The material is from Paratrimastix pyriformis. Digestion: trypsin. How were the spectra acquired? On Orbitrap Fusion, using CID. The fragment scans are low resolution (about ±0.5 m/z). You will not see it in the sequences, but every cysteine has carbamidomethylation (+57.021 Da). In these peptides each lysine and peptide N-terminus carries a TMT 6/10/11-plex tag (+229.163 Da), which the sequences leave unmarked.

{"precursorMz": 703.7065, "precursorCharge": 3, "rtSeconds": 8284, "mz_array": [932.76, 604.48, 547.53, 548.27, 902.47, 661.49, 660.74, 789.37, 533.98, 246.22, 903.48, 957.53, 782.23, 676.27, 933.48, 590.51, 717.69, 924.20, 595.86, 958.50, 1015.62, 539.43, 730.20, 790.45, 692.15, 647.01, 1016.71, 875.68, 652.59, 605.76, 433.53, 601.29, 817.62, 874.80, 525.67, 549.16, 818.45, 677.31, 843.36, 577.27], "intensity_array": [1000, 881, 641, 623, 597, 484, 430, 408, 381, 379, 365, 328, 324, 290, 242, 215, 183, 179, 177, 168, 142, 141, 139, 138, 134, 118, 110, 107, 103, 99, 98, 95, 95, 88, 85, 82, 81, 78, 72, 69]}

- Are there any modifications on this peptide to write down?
  None.

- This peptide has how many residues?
  Peptide length = 16 residues.

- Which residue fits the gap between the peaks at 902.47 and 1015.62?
  Measured gap 113.15 versus residue mass 113.08: a match to leucine or isoleucine (L/I).

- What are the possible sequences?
  LEEELNHLLLEADDAR
ID confidence: confident

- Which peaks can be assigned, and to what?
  [(246.22, "y2"), (548.27, "b7++"), (577.27, "y10++"), (601.29, "b3"), (604.48, "b8++"), (660.74, "b9++"), (676.27, "y6"), (677.31, "y6 isotope"), (717.69, "b10++"), (782.23, "b11++"), (789.37, "y7"), (790.45, "y7 isotope"), (817.62, "b12++"), (843.36, "b5"), (874.80, "b13++ or y15-H2O++"), (902.47, "y8"), (903.48, "y8 isotope"), (932.76, "b14++"), (957.53, "b6"), (958.50, "b6 isotope"), (1015.62, "y9"), (1016.71, "y9 isotope")]

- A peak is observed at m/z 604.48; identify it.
  For m/z 604.48, the assignment is b8++: the first 8 residues (LEEELNHL), charge 2+.